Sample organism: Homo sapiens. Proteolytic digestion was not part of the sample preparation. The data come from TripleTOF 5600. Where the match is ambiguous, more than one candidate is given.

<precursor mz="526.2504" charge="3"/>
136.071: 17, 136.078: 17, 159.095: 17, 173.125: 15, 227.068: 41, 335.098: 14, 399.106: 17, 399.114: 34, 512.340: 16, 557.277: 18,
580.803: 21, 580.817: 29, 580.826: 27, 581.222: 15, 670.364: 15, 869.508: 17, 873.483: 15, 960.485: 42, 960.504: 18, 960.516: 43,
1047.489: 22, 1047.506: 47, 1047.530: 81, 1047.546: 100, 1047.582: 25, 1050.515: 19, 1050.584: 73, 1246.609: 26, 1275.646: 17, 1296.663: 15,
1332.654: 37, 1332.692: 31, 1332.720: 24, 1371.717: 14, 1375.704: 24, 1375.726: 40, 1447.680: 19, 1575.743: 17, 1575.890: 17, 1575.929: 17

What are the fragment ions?
873.483 is y6, 960.504 is y7, 1047.530 is y8, 580.817 is y9^2, 1275.646 is y10, 1332.654 is y11, 1447.680 is y12, 557.277 is y4-NH3, 670.364 is y5-NH3, 227.068 is b2-H2O, 399.114 is b4-H2O

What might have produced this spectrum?
EDGDLSSWINRER (confident, 99%)

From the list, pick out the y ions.
y6, y7, y8, y9, y10, y11 and y12.